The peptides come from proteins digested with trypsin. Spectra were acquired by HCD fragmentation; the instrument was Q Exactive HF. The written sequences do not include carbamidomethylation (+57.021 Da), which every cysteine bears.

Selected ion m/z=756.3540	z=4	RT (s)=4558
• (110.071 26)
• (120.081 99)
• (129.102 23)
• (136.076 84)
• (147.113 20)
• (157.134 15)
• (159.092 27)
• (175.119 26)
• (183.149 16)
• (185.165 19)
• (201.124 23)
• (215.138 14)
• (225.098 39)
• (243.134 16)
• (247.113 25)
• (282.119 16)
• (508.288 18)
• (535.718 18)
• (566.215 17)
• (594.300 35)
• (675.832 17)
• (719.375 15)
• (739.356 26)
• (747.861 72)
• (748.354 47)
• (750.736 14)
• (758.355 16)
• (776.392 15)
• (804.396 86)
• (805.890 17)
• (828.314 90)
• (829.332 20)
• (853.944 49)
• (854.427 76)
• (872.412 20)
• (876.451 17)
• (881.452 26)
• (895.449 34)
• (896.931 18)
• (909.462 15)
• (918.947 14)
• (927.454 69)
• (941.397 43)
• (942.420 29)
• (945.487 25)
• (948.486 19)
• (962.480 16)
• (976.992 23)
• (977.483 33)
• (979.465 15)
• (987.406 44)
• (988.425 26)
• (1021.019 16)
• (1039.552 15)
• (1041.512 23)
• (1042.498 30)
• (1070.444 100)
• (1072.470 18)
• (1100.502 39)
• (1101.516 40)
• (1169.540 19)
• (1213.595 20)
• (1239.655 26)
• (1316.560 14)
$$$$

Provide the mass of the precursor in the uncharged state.
3021.387 Da; that is (m/z − 1.00728) times 4.

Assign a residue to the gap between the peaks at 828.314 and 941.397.
It works out to 113.083, which fits leucine or isoleucine (L/I) (residue mass 113.084).

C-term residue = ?
R (arginine).

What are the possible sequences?
1. SHPDEFDLEVM(+15.99)VLGSHLIDDYGNTFR [very high, 99%]

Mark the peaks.
mz,ion
175.119,y1
594.300,y5
987.406,y8
1100.502,y9
1213.595,y10
675.832,y11 2+
747.861,y13 2+
804.396,y14 2+
853.944,y15 2+
927.454,y16 2+
976.992,y17 2+
1041.512,y18 2+
225.098,b2
566.215,b5
828.314,b7
941.397,b8
1070.444,b9
535.718,b9 2+
1316.560,b11
739.356,y6-H2O
895.449,y16-CH4SO 2+
918.947,y16-NH3 2+
215.138,internal LE-CO
243.134,internal LE
247.113,internal VM(+15.99)
282.119,internal GSH
110.071,immonium H
120.081,immonium F
136.076,immonium Y

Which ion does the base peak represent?
The annotation at m/z 1070.444 is b9, which stands for the first 9 residues (SHPDEFDLE), charge 1+.

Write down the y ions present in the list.
y1, y5, y8, y9, y10, y11, y13, y14, y15, y16, y17 and y18.

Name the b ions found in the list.
b2, b5, b7, b8, b9 and b11.